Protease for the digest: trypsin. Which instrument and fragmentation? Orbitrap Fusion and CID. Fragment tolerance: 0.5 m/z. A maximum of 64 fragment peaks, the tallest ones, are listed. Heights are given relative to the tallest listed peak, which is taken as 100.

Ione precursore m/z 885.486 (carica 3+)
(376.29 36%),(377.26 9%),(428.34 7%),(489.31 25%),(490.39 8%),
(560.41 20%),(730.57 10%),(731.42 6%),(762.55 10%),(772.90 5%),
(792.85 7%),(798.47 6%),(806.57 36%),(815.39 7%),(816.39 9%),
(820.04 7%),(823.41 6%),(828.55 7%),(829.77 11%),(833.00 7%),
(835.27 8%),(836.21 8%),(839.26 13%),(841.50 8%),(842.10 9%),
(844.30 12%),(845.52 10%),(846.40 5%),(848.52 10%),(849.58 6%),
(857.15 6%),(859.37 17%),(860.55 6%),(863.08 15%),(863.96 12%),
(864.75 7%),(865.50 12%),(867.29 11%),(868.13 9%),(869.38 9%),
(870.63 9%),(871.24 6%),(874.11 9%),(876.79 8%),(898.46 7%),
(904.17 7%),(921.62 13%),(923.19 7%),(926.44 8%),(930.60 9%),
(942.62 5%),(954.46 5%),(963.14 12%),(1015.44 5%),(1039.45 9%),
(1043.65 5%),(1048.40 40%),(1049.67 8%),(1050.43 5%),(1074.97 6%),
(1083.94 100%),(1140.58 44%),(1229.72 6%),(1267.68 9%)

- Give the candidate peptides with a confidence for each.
  [TMT6plex]-STGEAFVQFASQEIAEK[Acetyl]ALK[TMT6plex] (99%)

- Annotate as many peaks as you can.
  b18++ at 1083.94, b19++ at 1140.58, b17++ at 1048.40, y1 at 376.29, b13++ at 806.57, y2 at 489.31, y3 at 560.41, y5 at 859.37, b14++ at 863.08, b7 at 921.62, b16++ at 963.14, y4 at 730.57, b10 at 1267.68, y6 at 930.60, y1 isotope at 377.26, y5-H2O at 841.50, y2 isotope at 490.39, b8 at 1049.67, b15++ at 898.46, y5 isotope at 860.55, y4 isotope at 731.42, y7 at 1043.65

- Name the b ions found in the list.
  b7, b8, b10, b13, b14, b15, b16, b17, b18 and b19.